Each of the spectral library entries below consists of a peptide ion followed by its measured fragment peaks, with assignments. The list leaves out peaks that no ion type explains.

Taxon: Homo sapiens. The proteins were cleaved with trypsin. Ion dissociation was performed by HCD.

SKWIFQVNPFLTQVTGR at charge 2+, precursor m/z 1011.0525
120.08 11 F immonium
175.12 27 y1
198.12 8 b2-H2O
216.13 39 b2
232.14 10 y2
402.21 41 b3
515.30 33 b4
542.28 35 b9-NH3²⁺
661.36 23 y6
889.49 10 b7
1018.56 100 y9
1132.61 95 y10
1359.75 51 y12
1506.80 65 y13
Assignment confidence: near certain, 99%

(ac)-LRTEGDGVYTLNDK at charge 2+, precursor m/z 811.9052
128.11 3 a1
129.10 8 y1-H2O
130.09 4 y1-NH3
136.08 10 Y immonium
147.11 18 y1
244.13 3 y2-H2O
262.14 22 y2
359.16 10 y3-NH3
376.18 32 y3
435.72 3 b8²⁺
472.24 4 y4-NH3
489.27 16 y4
542.30 3 b4
558.77 8 b10-H2O²⁺
567.78 7 b10²⁺
573.29 3 y5-NH3
590.32 19 y5
714.34 23 b6
734.36 6 y13²⁺
753.37 11 y6
771.37 6 b7
802.90 100 precursor-H2O²⁺
803.39 32 precursor-NH3²⁺
852.41 3 b8-H2O
870.43 36 b8
909.47 14 y8
1005.50 7 a9
1015.47 3 b9-H2O
1033.49 33 b9
1106.55 7 a10
1116.53 11 b10-H2O
1134.54 25 b10
1219.63 13 a11
1247.62 28 b11
1361.67 23 b12
1476.70 23 b13
Assignment confidence: near certain, 99%